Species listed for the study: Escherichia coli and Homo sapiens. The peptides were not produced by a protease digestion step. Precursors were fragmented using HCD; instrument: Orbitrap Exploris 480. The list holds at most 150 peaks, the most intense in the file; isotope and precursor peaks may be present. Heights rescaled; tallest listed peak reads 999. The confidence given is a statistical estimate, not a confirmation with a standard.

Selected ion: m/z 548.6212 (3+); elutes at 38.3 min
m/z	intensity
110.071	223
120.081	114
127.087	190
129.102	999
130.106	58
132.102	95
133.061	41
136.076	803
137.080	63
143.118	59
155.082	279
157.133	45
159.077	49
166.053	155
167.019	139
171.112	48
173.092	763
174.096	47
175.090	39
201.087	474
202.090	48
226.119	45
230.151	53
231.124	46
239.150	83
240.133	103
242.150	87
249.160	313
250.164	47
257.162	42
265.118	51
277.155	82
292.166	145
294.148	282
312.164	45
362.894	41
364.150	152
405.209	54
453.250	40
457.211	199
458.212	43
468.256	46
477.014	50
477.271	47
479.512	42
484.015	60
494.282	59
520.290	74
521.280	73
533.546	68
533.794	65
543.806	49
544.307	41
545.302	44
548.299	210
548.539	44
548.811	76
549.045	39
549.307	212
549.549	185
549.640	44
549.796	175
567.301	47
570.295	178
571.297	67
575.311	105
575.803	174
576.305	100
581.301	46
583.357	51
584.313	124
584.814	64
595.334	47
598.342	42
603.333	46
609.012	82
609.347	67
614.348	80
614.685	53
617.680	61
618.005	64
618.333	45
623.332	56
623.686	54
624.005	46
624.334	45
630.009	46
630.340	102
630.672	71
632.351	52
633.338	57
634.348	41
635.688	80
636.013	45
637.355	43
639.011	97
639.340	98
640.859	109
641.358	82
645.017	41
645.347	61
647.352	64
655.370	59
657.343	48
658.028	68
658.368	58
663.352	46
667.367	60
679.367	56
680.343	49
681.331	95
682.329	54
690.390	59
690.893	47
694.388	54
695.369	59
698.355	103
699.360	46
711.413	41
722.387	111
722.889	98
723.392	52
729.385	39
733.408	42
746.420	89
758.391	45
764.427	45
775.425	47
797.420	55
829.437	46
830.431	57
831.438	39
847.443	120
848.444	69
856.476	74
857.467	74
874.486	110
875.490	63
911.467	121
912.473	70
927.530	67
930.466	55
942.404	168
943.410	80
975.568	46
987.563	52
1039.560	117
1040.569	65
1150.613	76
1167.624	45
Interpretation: AEYIQKNVQLYKM[+15.9949], 99%
Elemental formula: C74H118N18O22S; Precursor error: +1.8 ppm; Matched intensity: 36%; Backbone bonds with an ion: 11 of 12; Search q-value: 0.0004; Protein: Proteasome subunit beta type-2 (PSMB2, P49721); Position in protein: 57-69; Neutral mass: 1642.842 Da; Residues the ladder does not order: A1-E2
Peak identities: Y immonium 136.08; Y immonium M+1 137.08; y1 166.05; a2 173.09; a2 M+1 174.10; b2 201.09; b2 M+1 202.09; y2-CH4SO 230.15; y2 294.15; b3 364.15; y3 457.21; y3 M+1 458.21; y8 2+ 520.29; y4 570.30; y4 M+1 571.30; y9-NH3 2+ 575.80; y9-NH3 2+ M+1 576.31; y9 2+ 584.31; y9 2+ M+1 584.81; y10 2+ 640.86; y10 2+ M+1 641.36; y5-NH3 681.33; y5-NH3 M+1 682.33; y11-CH4SO 2+ 690.39; y11-CH4SO 2+ M+1 690.89; y5 698.36; y5 M+1 699.36; y11 2+ 722.39; y11 2+ M+1 722.89; y11 2+ M+2 723.39; y6 797.42; y7 911.47; y7 M+1 912.47; y8-CH4SO 975.57; y8 1039.56; y8 M+1 1040.57; y9 1167.62